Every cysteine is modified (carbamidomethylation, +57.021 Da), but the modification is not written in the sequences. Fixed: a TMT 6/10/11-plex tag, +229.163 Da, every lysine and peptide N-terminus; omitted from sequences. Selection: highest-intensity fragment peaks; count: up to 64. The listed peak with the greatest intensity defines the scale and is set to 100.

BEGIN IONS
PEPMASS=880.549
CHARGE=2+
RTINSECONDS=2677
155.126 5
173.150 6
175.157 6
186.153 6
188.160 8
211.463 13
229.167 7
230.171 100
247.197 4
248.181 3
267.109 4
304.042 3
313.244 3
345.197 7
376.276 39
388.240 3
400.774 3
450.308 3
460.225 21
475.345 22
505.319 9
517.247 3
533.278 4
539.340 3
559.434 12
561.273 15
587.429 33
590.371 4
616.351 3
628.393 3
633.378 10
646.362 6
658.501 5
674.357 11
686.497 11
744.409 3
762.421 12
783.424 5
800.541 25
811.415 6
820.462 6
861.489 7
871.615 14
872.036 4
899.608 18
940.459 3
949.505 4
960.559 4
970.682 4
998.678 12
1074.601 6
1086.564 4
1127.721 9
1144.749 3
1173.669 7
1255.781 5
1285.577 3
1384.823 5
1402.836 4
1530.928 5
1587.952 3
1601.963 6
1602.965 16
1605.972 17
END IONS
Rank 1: KVNVVEQEK (99%)
Theoretical neutral mass: 1759.0812 Da | Explained intensity: 59% | Bond coverage: 8 of 8 | Measured neutral mass: 1759.083 Da
Annotation: y1 = 376.276 | y2 = 505.319 | y3 = 633.378 | y4 = 762.421 | y5 = 861.489 | y6 = 960.559 | y7 = 1074.601 | y8 = 1173.669 | b1 = 587.429 | b2 = 686.497 | b3 = 800.541 | b4 = 899.608 | b4^2 = 450.308 | b5 = 998.678 | b6 = 1127.721 | b7 = 1255.781 | b7^2 = 628.393 | b8 = 1384.823 | y3-NH3 = 616.351 | y4-H2O = 744.409 | a1 = 559.434 | a2 = 658.501 | a4 = 871.615 | a5 = 970.682 | precursor-NH3^2 = 872.036 | whole tag = 230.171
Likely also present: DDTLHETEDVK (2+), giving b2 = 460.225 | y2 = 475.345 | b3 = 561.273 | y3 = 590.371 | b4 = 674.357 | b5 = 811.415 | y5 = 820.462 | b6 = 940.459 | y6 = 949.505 | y7 = 1086.564 | b9 = 1285.577

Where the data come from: The origin of the sample is Mus musculus. Sample conditions: material: liver. Proteolytic enzyme: trypsin. Which instrument? Q Exactive HF.